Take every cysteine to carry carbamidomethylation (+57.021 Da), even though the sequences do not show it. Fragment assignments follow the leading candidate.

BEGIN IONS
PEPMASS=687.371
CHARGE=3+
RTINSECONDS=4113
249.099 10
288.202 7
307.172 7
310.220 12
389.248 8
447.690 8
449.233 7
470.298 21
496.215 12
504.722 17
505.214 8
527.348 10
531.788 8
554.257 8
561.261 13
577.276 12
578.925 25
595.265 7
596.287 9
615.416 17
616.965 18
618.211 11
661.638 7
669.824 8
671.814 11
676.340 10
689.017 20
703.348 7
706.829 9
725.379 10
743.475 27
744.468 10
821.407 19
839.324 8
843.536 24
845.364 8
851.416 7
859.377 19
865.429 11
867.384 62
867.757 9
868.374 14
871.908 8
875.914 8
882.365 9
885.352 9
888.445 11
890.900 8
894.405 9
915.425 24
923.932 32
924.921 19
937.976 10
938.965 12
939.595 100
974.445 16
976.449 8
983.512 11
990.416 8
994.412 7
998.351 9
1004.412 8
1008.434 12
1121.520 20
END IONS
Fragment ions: y2+ +IR = 288.202, y3+ +T = 389.248, y5+ +LL = 615.416, y6+ +Q = 743.475, y8+ +PV = 939.595, y8++ = 470.298, b9+ = 1008.434, b9++ = 504.722, b10+ +L = 1121.520, b10++ = 561.261, b2-NH3+ = 249.099, b5-H2O+ = 577.276, b9-H2O+ = 990.416, b9-NH3++ = 496.215
Possible identities:
1) QHELSPDSNLPVQLLTIR (90%)
Modifications: none | Chemical formula: C90H150N26O29 | Calculated monoisotopic mass: 2059.1062 Da | Backbone bonds with an ion: 6 of 17 | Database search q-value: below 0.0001 | Source protein: E3 ubiquitin-protein ligase TM129 (TMEM129, A0AVI4) | Residues: 196-213 | Organism: Homo sapiens | Residues whose order the peaks leave open: Q1-N9, P11-V12, I17-R18

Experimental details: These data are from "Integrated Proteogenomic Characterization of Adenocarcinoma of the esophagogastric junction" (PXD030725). The biological material was derived from Homo sapiens. Proteomic and phosphoproteomic profiling of esophagogastric junction adenocarcinoma tumors and paired normal adjacent tissues from patients. The design supports tumor versus normal adjacent tissue comparisons and comparison of proteomic subtypes among tumors. Conditions of this sample: material: esophagogastric junction tissue. Digestion protease: trypsin. Instrument of acquisition: autoflex.